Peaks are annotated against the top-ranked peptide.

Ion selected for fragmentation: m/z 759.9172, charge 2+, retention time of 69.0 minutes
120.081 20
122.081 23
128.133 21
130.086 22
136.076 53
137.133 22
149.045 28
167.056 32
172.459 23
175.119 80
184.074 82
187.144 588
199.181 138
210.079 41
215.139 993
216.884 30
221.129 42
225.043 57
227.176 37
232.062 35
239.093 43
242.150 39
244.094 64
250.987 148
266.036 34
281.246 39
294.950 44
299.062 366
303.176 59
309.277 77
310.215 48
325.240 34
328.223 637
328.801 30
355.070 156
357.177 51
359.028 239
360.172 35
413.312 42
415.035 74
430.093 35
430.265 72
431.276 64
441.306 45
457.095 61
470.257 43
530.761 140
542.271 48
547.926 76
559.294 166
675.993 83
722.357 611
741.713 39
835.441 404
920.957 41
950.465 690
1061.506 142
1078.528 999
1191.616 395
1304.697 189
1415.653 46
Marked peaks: 175.119 is y(1) +R, 303.176 is y(2) +Q, 559.294 is y(4) +QQ, 722.357 is y(5) +Y, 835.441 is y(6) +I, 950.465 is y(7) +D, 1078.528 is y(8) +Q, 1191.616 is y(9) +I, 1304.697 is y(10) +L, 215.139 is b(2) +TL, 328.223 is b(3) +L, 441.306 is b(4) +I, 542.271 is y(4)-17, 1061.506 is y(8)-17, 530.761 is y(8)-18(2+), 310.215 is b(3)-18, 187.144 is a(2), 413.312 is a(4), 199.181 is LL-28 internal, 227.176 is LL internal, 242.150 is IQ internal, 244.094 is QD internal, 357.177 is IQD internal, 470.257 is LIQD internal, 136.076 is imm(Y)
Interpretation: TLLIQDIYQQQR
Confidence: 0.99
Modified residues: none; Formula: C67H111N19O21; Share of listed intensity explained: 74%; Backbone bonds with an ion: 9 of 11; Stretches of unproven order: T1-L2

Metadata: The sample was obtained from Homo sapiens. Peptide fragmentation: HCD.